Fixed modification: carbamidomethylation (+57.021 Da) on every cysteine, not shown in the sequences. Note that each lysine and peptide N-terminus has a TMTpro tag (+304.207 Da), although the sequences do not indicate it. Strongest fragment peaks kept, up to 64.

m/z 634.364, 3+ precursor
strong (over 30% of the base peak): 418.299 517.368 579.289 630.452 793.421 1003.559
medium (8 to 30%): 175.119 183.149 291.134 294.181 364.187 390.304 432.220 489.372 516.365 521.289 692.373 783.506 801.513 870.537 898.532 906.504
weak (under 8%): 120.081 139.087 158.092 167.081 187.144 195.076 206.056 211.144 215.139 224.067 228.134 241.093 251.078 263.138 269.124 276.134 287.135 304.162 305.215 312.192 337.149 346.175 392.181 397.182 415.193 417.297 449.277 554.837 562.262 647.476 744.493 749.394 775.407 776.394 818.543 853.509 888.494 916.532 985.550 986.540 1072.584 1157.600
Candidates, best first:
1) LVINGN(-17.03)PITIFQER - fairly confident, 90%
Explained intensity: 82% | Bond coverage: 13 of 13 | Protein's organism: Homo sapiens | Precursor neutral mass: 1900.070 Da
Peaks accounted for:
175.12 y1
304.16 y2
432.22 y3
579.29 y4
692.37 y5
793.42 y6
906.50 y7
1003.56 y8
1157.60 y10
418.30 b1
517.37 b2
630.45 b3
744.49 b4
801.51 b5
898.53 b6
158.09 y1-NH3
287.14 y2-NH3
415.19 y3-NH3
562.26 y4-NH3
775.41 y6-H2O
776.39 y6-NH3
888.49 y7-H2O
985.55 y8-H2O
986.54 y8-NH3
783.51 b5-H2O
390.30 a1
489.37 a2
870.54 a6
167.08 N(-17.03)P-CO internal
183.15 PI-CO internal
187.14 IT-CO internal
195.08 N(-17.03)P internal
211.14 PI internal
215.14 IT internal
228.13 IN internal
276.13 FQ internal
294.18 PIT-H2O internal
312.19 PIT internal
120.08 imm(F)
305.22 tag ion

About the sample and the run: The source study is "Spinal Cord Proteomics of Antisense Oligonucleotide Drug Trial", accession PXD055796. Derived from Homo sapiens. Experimental condition: run type: fraction series; material: spinal cord tissue; extract: high-pH reversed-phase peptide fraction; fraction: 25. Proteolysis was carried out with trypsin. Spectra were acquired by HCD fragmentation; the instrument was Orbitrap Astral.